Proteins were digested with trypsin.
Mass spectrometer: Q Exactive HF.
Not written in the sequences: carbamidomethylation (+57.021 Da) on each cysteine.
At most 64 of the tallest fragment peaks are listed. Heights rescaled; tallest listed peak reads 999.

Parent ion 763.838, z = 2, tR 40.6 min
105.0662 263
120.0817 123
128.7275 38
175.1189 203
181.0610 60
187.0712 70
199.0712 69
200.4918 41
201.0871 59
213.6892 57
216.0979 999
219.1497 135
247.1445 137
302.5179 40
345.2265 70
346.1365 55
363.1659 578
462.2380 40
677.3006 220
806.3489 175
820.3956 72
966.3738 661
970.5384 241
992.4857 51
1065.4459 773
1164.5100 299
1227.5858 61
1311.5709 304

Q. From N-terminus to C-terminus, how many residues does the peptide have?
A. Residues: 13.

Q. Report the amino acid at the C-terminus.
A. Arginine, written R.

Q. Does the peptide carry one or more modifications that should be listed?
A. No, none to report.

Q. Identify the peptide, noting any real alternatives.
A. SQFVVCEGCDAVR
Match probability: 0.99

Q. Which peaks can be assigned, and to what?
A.
m/z 120.08: Imm-F
m/z 175.12: y1
m/z 187.07: int(EG)
m/z 199.07: b2-NH3
m/z 216.10: b2
m/z 219.15: int(FV-CO)
m/z 247.14: int(FV)
m/z 345.23: y3
m/z 346.14: b3-NH3
m/z 363.17: b3
m/z 462.24: b4
m/z 677.30: y6
m/z 806.35: y7
m/z 966.37: y8
m/z 1065.45: y9
m/z 1164.51: y10
m/z 1311.57: y11

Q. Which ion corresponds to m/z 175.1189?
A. m/z 175.1189 represents y1, namely the last residue (R), charge 1+.